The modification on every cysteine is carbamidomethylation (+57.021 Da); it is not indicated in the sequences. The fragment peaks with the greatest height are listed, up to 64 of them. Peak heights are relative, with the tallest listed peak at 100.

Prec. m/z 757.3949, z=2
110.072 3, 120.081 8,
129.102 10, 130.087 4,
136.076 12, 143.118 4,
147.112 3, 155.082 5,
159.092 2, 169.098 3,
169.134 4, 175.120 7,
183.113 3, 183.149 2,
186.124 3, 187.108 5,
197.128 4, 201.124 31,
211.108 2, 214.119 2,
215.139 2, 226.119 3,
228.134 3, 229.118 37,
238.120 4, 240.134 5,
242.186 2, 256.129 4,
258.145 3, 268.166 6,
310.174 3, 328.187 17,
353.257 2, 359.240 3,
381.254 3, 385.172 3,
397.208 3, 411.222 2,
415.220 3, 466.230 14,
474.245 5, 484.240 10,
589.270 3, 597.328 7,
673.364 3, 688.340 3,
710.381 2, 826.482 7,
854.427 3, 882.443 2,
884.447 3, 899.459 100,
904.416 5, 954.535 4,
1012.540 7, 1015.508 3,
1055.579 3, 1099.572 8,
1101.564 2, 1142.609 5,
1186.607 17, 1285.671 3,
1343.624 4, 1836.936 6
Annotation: 899.459 y8 | 229.118 b2 | 201.124 a2 | 328.187 b3 | 1186.607 y11 | 484.240 b5-H2O | 1099.572 y10 | 175.120 y1 | 1012.540 y9 | 597.328 b6-H2O | 187.108 internal VS | 673.364 y6 | 169.098 internal VS-H2O | 359.240 y3 | 397.208 b4-H2O | 415.220 b4 | 310.174 b3-H2O | 1285.671 y12 | 211.108 b2-H2O
Peptide: DIVSSIPENAEALR
Reliability: 99%
Mass error: -2.1 ppm
Intensity explained: 59%
Source protein: 5'-nucleotidase (BJF96_g5570, A0A2J8E882)
Residues: 295-308
Species: Verticillium dahliae

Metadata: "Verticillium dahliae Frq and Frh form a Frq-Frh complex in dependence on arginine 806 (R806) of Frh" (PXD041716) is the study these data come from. Sample: Verticillium dahliae JR2. The sample: strain: JR2; material: mycelium; medium: simulated xylem medium; time: 2 days; extract: GFP pull-down eluate. Protease used: trypsin. The experiment used Q Exactive HF as its mass spectrometer. These are deconvoluted peaks, so an ion of higher charge, the precursor included, can appear at its 1+ m/z.